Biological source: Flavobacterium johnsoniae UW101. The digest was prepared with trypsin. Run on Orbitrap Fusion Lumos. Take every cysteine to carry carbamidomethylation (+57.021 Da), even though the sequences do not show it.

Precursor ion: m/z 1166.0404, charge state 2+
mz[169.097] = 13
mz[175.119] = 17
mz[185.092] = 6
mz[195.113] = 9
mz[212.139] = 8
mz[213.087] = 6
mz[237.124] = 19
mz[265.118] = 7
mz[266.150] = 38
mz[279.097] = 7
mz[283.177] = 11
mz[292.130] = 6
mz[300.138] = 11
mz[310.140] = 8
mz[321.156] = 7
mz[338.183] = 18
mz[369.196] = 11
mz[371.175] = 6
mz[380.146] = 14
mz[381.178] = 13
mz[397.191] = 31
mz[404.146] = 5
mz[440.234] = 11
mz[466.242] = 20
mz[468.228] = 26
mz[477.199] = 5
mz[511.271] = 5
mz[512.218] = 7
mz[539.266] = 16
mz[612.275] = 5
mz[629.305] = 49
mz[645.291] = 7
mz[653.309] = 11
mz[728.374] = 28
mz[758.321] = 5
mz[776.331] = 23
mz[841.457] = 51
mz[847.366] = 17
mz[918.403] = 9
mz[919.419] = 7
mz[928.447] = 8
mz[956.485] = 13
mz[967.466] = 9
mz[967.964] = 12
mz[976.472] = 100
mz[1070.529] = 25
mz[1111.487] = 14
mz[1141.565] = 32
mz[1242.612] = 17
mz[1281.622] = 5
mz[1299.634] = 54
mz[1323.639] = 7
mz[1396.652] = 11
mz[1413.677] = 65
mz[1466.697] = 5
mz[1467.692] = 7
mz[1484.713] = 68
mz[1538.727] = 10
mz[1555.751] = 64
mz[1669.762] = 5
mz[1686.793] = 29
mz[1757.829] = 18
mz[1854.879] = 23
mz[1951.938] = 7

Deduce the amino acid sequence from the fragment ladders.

Charge 2+ and m/z 1166.0404 put the neutral mass of the precursor at 2330.066 Da.

y ladder (C-terminus first), start = water + proton (19.018):
y1 175.119: +156.101 = R
y2 338.183: +163.064 = Y
y3 466.242: +128.059 = Q
y4 629.305: +163.063 = Y
y5 728.374: +99.069 = V
y6 841.457: +113.083 = L/I
y7 956.485: +115.028 = D
y8 1070.529: +114.044 = N
y9 1141.565: +71.036 = A
y10 1242.612: +101.047 = T
y11 1299.634: +57.022 = G
y12 1413.677: +114.043 = N
y13 1484.713: +71.036 = A
y14 1555.751: +71.038 = A
y15 1686.793: +131.042 = M
y16 1757.829: +71.036 = A
y17 1854.879: +97.050 = P
y18 1951.938: +97.059 = P
Last y ion to MH+: 379.14 = an open gap

For the b series, read from the N-terminus and start from a proton (1.007):
b2 265.118: +264.111 = tentatively T + Y, order unknown
b3 380.146: +115.028 = D
b4 477.199: +97.053 = P
b6 645.291: +168.092 = tentatively A + P, order unknown
b7 776.331: +131.040 = M
b8 847.366: +71.035 = A
b9 918.403: +71.037 = A

Putting the steps together: [264.111]DPPAMAANGTANDLVYQYR. This is not a full sequence. I and L are not distinguished.

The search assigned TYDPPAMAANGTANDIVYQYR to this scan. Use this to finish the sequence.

TY weighs 264.111, for the gap of 264.111.
Its calculated mass is 2330.064 Da, and the precursor gives 2330.066.

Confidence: very strong, 99%
Annotation: int. PA at 169.097, y1 at 175.119, int. DP-CO at 185.092, int. PP at 195.113, int. DP at 213.087, a2 at 237.124, b2 at 265.118, int. PPA at 266.150, int. YD at 279.097, int. YQ at 292.130, int. PAM at 300.138, int. DPP at 310.140, y2-NH3 at 321.156, y2 at 338.183, int. PAMA at 371.175, b3 at 380.146, int. DPPA at 381.178, int. PPAM at 397.191, y3 at 466.242, int. PPAMA at 468.228, b4 at 477.199, int. PPAMAA at 539.266, y4-NH3 at 612.275, y4 at 629.305, b6 at 645.291, y5 at 728.374, b7-H2O at 758.321, b7 at 776.331, y6 at 841.457, b8 at 847.366, b9 at 918.403, y7 at 956.485, y18-H2O^2 at 967.466, y18-NH3^2 at 967.964, y18^2 at 976.472, y8 at 1070.529, y9 at 1141.565, y10 at 1242.612, y11-H2O at 1281.622, y11 at 1299.634, y12-NH3 at 1396.652, y12 at 1413.677, y13-H2O at 1466.697, y13-NH3 at 1467.692, y13 at 1484.713, y14-NH3 at 1538.727, y14 at 1555.751, y15-NH3 at 1669.762, y15 at 1686.793, y16 at 1757.829, y17 at 1854.879, y18 at 1951.938